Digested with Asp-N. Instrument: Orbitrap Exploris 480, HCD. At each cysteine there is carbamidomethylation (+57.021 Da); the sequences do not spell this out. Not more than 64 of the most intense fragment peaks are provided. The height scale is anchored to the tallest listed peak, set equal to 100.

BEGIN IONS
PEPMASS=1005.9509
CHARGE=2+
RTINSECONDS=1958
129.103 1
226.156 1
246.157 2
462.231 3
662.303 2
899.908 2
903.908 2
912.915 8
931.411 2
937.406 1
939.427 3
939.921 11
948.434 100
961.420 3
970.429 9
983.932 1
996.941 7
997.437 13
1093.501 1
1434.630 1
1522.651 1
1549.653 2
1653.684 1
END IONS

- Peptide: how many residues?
  Peptide length = 17 residues.

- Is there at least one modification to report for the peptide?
  The answer is no.

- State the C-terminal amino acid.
  Alanine, i.e. A.

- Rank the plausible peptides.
  DPKMSETERQSMESERA (prob. 0.99)

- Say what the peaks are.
  int(PK)	226.156
y2	246.157
y4	462.231
y11++	662.303
y15++	899.908
y8	937.406
y16-H2O++	939.427
y16-NH3++	939.921
y16++	948.434
b16++	961.420
p-H2O++	996.941
p-NH3++	997.437
y9	1093.501
y12-H2O	1434.630
y13-NH3	1522.651
b13	1549.653
y14-NH3	1653.684

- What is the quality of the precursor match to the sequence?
  The calculated value is m/z 1005.9464, and the resulting error is +4.5 ppm.

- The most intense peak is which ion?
  The peak at m/z 948.434 is assigned to y16++, which represents the last 16 residues (PKMSETERQSMESERA), charge 2+.

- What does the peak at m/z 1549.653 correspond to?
  The peak at m/z 1549.653 is b13: the first 13 residues (DPKMSETERQSME), charge 1+.